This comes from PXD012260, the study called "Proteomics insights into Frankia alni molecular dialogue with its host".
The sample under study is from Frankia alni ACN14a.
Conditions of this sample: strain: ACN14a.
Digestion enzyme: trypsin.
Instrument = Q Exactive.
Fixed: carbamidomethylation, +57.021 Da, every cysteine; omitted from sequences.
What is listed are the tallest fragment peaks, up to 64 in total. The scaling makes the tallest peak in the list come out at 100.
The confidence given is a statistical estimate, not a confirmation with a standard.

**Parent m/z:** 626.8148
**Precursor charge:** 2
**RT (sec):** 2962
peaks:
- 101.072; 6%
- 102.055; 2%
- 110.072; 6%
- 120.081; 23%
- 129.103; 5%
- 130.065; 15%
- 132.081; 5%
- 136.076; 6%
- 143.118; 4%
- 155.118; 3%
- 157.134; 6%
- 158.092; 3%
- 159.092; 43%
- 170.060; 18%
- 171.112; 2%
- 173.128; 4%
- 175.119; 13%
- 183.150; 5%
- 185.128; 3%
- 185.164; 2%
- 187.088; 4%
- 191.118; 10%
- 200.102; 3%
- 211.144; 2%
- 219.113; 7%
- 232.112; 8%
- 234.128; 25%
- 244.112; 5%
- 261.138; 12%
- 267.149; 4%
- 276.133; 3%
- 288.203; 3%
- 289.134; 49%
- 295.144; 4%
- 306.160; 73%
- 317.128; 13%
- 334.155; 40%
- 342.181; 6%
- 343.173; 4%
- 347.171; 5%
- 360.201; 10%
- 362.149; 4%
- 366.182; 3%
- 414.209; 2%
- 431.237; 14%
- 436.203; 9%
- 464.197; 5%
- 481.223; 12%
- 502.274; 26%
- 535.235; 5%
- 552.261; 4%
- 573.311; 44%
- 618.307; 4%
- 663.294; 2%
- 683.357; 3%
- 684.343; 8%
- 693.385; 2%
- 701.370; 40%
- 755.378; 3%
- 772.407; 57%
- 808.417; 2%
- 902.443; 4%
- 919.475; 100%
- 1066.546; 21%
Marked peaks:
175.119 y1
360.201 y4
431.237 y5
502.274 y6
573.311 y7
701.370 y8
772.407 y9
919.475 y10
1066.546 y11
334.155 b2
481.223 b3
552.261 b4
158.092 y1-NH3
343.173 y4-NH3
414.209 y5-NH3
684.343 y8-NH3
755.378 y9-NH3
902.443 y10-NH3
663.294 b5-NH3
306.160 a2
618.307 precursor-NH3²⁺
191.118 int. FA-CO
200.102 int. AQ
219.113 int. FA
267.149 int. FF-CO
295.144 int. FF
347.171 int. FAQ
366.182 int. FFA
101.072 immonium Q
120.081 immonium F
159.092 immonium W
Matches:
1) WFFAQAAAGGAR - 99%
Modified residues: none; Chemical formula: C59H81N17O14; Share of listed intensity explained: 70%; Protein's organism: Frankia alni